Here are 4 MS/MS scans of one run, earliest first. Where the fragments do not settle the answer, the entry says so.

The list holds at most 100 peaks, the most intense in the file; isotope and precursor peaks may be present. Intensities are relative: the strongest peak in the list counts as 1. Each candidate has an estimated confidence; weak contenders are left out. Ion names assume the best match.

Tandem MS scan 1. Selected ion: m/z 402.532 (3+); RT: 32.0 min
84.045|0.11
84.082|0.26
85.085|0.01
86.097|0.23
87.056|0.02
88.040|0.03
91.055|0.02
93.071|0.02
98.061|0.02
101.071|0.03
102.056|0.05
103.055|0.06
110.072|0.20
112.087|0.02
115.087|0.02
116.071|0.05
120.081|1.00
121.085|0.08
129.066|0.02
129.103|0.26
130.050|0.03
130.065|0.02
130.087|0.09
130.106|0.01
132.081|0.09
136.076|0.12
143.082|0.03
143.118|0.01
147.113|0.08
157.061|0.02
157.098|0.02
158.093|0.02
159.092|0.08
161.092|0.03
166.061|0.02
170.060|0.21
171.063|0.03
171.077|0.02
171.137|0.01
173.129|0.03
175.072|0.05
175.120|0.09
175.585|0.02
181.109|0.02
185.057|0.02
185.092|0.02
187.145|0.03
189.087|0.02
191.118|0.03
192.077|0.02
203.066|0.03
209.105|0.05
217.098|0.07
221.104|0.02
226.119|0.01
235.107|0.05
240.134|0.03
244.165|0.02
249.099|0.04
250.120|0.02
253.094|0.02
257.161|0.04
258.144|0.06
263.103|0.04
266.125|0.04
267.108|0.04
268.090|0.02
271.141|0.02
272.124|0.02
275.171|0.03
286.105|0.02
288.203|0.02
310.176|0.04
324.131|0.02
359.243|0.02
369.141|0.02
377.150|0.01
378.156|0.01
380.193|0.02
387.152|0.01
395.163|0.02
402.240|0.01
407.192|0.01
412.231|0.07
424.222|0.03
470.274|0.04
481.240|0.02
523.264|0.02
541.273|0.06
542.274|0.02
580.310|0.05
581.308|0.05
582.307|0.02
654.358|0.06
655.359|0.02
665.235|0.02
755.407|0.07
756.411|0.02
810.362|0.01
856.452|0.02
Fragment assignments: 84.045 (Imm-E-H2O) | 84.082 (Imm-K-NH3) | 85.085 (Imm-K-NH3 isotope) | 86.097 (Imm-L/I) | 88.040 (Imm-D) | 101.071 (Imm-Q) | 102.056 (Imm-E) | 110.072 (Imm-H) | 120.081 (Imm-F) | 121.085 (Imm-F isotope) | 129.103 (y1-H2O) | 130.087 (y1-NH3) | 147.113 (y1) | 161.092 (internal ST-CO) | 171.077 (internal ST-H2O) | 175.072 (internal DS-CO) | 185.057 (internal DS-H2O) | 189.087 (internal ST) | 203.066 (internal DS) | 235.107 (a2) | 249.099 (internal EH-H2O) | 257.161 (y2-H2O) | 258.144 (y2-NH3) | 263.103 (b2) | 266.125 (internal HQ) | 267.108 (internal EH) | 271.141 (y4^2) | 275.171 (y2) | 380.193 (internal LEH) | 412.231 (y3) | 481.240 (internal TLEH) | 523.264 (y4-H2O) | 541.273 (y4) | 542.274 (y4 isotope) | 654.358 (y5) | 655.359 (y5 isotope) | 755.407 (y6) | 756.411 (y6 isotope) | 856.452 (y7)
Rank 1: FDSTTLEHQK (almost certain, 99%)

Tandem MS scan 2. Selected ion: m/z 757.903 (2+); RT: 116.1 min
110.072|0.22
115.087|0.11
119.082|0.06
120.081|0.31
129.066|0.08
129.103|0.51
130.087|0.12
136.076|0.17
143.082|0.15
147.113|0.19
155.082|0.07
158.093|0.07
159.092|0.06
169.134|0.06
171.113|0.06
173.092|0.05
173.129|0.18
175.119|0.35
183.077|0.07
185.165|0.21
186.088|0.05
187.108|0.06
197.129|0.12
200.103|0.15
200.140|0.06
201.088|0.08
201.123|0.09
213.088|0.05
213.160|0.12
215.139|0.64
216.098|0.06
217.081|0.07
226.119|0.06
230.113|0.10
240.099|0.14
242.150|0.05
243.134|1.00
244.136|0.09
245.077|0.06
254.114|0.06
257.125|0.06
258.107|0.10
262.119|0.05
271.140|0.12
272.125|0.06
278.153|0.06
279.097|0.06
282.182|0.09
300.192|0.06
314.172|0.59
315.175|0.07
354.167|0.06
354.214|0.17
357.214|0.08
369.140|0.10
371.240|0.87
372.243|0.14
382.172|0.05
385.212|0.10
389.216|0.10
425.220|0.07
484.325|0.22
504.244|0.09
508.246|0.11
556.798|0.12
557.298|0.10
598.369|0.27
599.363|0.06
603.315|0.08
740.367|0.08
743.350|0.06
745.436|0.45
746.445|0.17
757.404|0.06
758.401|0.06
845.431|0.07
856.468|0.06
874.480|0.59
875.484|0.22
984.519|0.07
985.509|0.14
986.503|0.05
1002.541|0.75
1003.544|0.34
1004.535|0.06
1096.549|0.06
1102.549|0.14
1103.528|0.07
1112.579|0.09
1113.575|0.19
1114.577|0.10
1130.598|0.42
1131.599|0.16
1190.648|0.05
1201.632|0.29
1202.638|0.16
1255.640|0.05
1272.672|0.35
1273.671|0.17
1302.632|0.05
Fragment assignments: 115.087 (internal AA-CO) | 120.081 (Imm-F) | 143.082 (internal AA) | 158.093 (y1-NH3) | 169.134 (internal PV-CO) | 173.092 (internal EA-CO) | 175.119 (y1) | 183.077 (internal EA-H2O) | 197.129 (internal PV) | 200.103 (internal AQ) | 201.088 (internal EA) | 215.139 (a2) | 230.113 (internal QE-CO) | 240.099 (internal QE-H2O) | 243.134 (b2) | 244.136 (b2 isotope) | 254.114 (internal EAA-H2O) | 257.125 (internal QQ) | 258.107 (internal QE) | 262.119 (internal FN) | 271.140 (internal AAQ) | 272.125 (internal EAA) | 314.172 (b3) | 315.175 (b3 isotope) | 354.214 (y3-NH3) | 357.214 (a4) | 371.240 (y3) | 372.243 (y3 isotope) | 385.212 (b4) | 484.325 (y4) | 504.244 (internal EFNL) | 556.798 (y9-H2O^2) | 557.298 (y9-H2O^2 isotope) | 598.369 (y5) | 745.436 (y6) | 746.445 (y6 isotope) | 856.468 (y7-H2O) | 874.480 (y7) | 875.484 (y7 isotope) | 984.519 (y8-H2O) | 985.509 (y8-NH3) | 986.503 (y8-NH3 isotope) | 1002.541 (y8) | 1003.544 (y8 isotope) | 1112.579 (y9-H2O) | 1113.575 (y9-NH3) | 1114.577 (y9-NH3 isotope) | 1130.598 (y9) | 1131.599 (y9 isotope) | 1201.632 (y10) | 1202.638 (y10 isotope) | 1255.640 (y11-NH3) | 1272.672 (y11) | 1273.671 (y11 isotope)
Rank 1: LEAAQQEFNLPVR (almost certain, 99%)

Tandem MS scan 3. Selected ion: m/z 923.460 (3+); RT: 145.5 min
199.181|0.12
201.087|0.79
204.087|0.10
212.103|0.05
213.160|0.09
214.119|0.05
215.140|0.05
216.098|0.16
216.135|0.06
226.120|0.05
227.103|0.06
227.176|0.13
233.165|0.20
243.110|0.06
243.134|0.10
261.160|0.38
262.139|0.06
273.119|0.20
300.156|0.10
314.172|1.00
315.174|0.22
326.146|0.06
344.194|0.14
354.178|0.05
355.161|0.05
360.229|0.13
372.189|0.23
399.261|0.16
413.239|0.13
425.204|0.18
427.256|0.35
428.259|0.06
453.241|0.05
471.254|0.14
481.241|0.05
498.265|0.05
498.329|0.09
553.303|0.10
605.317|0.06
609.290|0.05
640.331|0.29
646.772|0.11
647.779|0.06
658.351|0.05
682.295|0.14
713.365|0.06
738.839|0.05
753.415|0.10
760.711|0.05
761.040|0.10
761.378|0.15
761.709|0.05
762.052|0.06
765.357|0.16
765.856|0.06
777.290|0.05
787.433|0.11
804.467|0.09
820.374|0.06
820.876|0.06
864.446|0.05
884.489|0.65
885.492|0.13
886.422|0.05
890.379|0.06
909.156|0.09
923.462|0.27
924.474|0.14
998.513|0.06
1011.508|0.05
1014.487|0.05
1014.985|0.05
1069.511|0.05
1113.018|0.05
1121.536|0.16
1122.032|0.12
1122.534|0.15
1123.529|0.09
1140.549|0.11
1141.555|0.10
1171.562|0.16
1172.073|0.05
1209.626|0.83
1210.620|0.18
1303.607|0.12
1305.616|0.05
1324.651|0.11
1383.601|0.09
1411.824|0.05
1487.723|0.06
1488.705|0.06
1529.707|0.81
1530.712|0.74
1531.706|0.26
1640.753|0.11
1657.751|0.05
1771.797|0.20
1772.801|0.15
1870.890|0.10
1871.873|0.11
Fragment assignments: 199.181 (internal LL-CO) | 201.087 (b2) | 213.160 (internal LV) | 214.119 (internal VN) | 215.140 (internal EL-CO) | 216.098 (internal SQ) | 216.135 (internal SK) | 226.120 (internal QP) | 227.103 (internal PE) | 227.176 (internal LL) | 243.110 (internal NQ) | 243.134 (internal EL) | 262.139 (y2) | 273.119 (internal SQG) | 314.172 (b3) | 315.174 (b3 isotope) | 355.161 (internal QPE) | 372.189 (internal VSQG) | 399.261 (a4) | 425.204 (y3) | 427.256 (b4) | 428.259 (b4 isotope) | 553.303 (y4) | 640.331 (y5) | 753.415 (y6) | 765.357 (y12^2) | 765.856 (y12^2 isotope) | 820.374 (y13-H2O^2) | 820.876 (y13-H2O^2 isotope) | 864.446 (y7-H2O) | 1011.508 (y8) | 1113.018 (y19-NH3^2) | 1121.536 (y19^2) | 1122.032 (y19^2 isotope) | 1122.534 (y19^2 2nd isotope) | 1140.549 (y9) | 1141.555 (y9 isotope) | 1303.607 (y10) | 1529.707 (y12) | 1530.712 (y12 isotope) | 1531.706 (y12 2nd isotope) | 1640.753 (y13-NH3) | 1657.751 (y13) | 1771.797 (y14) | 1772.801 (y14 isotope) | 1870.890 (y15)
Rank 1: AELLVSQGVVNQPEYEEEISKYDK isolated at M+1 (about even, 60%) or AELLVSQGVVN(deam)QPEYEEEISKYDK (less likely, 20%) or AELLVSQGVVNQ(deam)PEYEEEISKYDK (less likely, 5%)

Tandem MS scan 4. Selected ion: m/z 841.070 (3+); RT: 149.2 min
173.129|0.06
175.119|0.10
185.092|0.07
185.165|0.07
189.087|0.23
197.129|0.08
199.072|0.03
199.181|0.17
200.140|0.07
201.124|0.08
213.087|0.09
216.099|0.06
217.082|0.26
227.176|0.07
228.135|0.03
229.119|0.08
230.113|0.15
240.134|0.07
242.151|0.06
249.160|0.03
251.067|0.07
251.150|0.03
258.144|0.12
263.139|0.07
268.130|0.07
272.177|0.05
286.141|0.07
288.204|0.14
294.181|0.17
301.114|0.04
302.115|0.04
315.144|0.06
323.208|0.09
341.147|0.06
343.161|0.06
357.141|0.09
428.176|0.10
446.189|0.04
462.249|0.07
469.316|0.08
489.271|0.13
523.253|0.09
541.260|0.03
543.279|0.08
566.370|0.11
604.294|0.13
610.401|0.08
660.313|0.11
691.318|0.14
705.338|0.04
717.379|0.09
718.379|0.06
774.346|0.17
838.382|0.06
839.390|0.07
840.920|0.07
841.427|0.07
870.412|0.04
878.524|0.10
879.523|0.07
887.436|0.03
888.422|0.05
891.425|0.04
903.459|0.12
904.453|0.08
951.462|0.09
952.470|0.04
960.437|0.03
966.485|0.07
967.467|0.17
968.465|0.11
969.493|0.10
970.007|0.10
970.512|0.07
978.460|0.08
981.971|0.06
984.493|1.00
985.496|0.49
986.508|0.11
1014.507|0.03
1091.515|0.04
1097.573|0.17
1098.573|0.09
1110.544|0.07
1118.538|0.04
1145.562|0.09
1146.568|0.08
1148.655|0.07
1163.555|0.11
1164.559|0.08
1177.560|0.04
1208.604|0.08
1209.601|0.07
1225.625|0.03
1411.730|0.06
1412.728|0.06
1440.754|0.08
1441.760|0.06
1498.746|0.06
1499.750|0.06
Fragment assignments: 189.087 (a2) | 199.072 (b2-H2O) | 217.082 (b2) | 230.113 (internal TGA) | 242.151 (internal GAL) | 294.181 (y2) | 301.114 (internal GEN) | 357.141 (b4-H2O) | 428.176 (b5-H2O) | 446.189 (b5) | 462.249 (internal PINH) | 523.253 (y4) | 541.260 (b6-H2O) | 660.313 (y5) | 691.318 (internal PINHND) | 774.346 (y6) | 870.412 (y7-NH3) | 887.436 (y7) | 888.422 (y14^2) | 966.485 (y8-H2O) | 967.467 (y8-NH3) | 968.465 (y8-NH3 isotope) | 984.493 (y8) | 985.496 (y8 isotope) | 986.508 (y8 2nd isotope) | 1097.573 (y9) | 1098.573 (y9 isotope) | 1208.604 (y10-NH3) | 1209.601 (y10-NH3 isotope) | 1225.625 (y10) | 1411.730 (y11) | 1412.728 (y11 isotope) | 1498.746 (y12) | 1499.750 (y12 isotope)
Rank 1: SETGALGENYSWQIPINHNDFK isolated at M+1 (highly likely, 90%)

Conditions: Sample from Homo sapiens. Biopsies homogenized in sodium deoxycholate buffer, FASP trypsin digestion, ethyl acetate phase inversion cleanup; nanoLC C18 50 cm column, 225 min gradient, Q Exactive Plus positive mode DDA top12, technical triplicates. Conditions of this sample: material: colon mucosa biopsy (sigmoid); clinical group: ulcerative colitis (non-inflamed tissue); method: nanoLC C18, Q Exactive Plus, positive DDA, label-free. Fragmentation was carried out by HCD.